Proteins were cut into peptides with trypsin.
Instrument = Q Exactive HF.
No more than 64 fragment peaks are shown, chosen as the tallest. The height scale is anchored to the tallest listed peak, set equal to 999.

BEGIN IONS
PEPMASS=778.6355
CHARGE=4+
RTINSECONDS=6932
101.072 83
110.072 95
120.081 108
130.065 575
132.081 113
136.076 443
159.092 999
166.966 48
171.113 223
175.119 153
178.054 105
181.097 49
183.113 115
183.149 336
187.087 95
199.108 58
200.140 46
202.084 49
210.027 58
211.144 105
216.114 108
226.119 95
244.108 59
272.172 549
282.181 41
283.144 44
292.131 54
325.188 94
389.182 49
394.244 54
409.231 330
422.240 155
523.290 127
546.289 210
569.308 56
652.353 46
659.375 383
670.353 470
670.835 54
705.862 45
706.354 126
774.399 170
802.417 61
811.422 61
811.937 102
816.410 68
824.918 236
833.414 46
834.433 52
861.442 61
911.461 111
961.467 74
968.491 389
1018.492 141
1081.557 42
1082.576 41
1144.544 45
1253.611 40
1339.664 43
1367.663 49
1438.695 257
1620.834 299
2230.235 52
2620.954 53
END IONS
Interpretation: TPPAGVFYQGWSATPIANGS[+27.9949]LGHDIHHPR
Match confidence: more likely than not, 75%
Close rivals: TPPAGVFYQGWS[+27.9949]ATPIANGSLGHDIHHPR (less likely, 10%); another sequence or form (less likely, 15%)
The doubt is over which residue is modified.
Precursor neutral mass: 3110.513 Da
Peak assignments (first sequence): {"159.092": "imm. W", "272.172": "y2", "670.353": "b7", "136.076": "imm. Y", "968.491": "y8", "659.375": "y5", "183.149": "internal-PI-CO", "409.231": "y3", "1438.695": "y13", "824.918": "y15²⁺", "171.113": "a2", "546.289": "y4", "774.399": "y6", "422.240": "internal-PPAGV", "175.119": "y1", "1018.492": "b10", "523.290": "b6", "911.461": "y7", "216.114": "internal-GW-CO", "120.081": "imm. F", "211.144": "internal-PI", "110.072": "imm. H", "226.119": "internal-PAG", "325.188": "internal-PAGV", "101.072": "imm. Q", "961.467": "b9", "816.410": "y15-NH3²⁺", "244.108": "internal-GW", "199.108": "b2", "569.308": "internal-PPAGVF", "292.131": "internal-YQ", "181.097": "b2-H2O", "1367.663": "y12", "652.353": "b7-H2O", "833.414": "b8", "1081.557": "y9", "282.181": "internal-PIA", "1253.611": "y11"}